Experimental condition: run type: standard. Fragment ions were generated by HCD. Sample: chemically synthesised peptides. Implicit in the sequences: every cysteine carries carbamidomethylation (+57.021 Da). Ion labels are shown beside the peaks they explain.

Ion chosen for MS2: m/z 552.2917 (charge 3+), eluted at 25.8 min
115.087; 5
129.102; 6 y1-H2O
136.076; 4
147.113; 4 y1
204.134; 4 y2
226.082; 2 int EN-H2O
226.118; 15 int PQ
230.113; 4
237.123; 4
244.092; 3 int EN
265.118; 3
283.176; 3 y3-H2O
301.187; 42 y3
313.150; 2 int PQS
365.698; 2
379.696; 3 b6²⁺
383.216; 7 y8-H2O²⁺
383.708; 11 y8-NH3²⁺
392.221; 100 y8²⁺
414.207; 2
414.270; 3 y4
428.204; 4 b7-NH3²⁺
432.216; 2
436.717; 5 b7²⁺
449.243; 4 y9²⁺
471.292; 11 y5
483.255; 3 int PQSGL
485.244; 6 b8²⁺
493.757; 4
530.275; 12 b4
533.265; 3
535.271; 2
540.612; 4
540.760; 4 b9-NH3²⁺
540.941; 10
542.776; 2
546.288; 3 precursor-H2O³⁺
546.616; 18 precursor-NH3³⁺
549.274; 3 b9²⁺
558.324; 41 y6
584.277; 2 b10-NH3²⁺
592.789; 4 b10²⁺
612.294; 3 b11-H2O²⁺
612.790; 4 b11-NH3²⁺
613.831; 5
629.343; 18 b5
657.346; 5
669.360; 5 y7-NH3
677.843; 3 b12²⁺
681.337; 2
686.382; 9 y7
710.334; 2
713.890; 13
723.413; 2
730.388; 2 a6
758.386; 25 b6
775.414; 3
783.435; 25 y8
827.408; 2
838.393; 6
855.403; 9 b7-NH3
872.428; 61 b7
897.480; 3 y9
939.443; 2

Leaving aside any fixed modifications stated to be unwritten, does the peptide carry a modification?
Modifications to report: none.

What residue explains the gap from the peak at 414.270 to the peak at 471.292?
A residue mass of 57.021, that of glycine (G), matches the observed gap of 57.022.

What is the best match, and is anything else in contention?
LREMVENPQSGLPGK
Match confidence: 99%
Could also be: none